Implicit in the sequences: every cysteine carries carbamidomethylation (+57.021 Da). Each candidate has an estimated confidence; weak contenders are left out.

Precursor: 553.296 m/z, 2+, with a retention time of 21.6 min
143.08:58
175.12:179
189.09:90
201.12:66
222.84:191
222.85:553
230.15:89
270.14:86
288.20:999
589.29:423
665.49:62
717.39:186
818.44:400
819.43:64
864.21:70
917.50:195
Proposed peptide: STVTKGEDIR - 99%
Formula: C45H80N14O18
Calculated mass: 1104.5775 Da
Backbone bonds with an ion: 6 of 9
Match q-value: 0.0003
Protein's organism: Cajanus cajan
Observed mass: 1104.577 Da
Order taken from the database: S1-T2, G6-D8
Peak assignments:
175.12	y1
288.20	y2
589.29	y5
717.39	y6
818.44	y7
917.50	y8
189.09	b2
270.14	b3-H2O
201.12	internal-TV
230.15	internal-TK

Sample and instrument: The origin of the sample is Cajanus cajan. Leaf protein extraction, FASP digestion with trypsin, C18 stage-tip cleanup, LC-MS/MS on Q Exactive HF. The sample: material: leaf. For digestion, trypsin was used. The spectra were recorded on Q Exactive HF.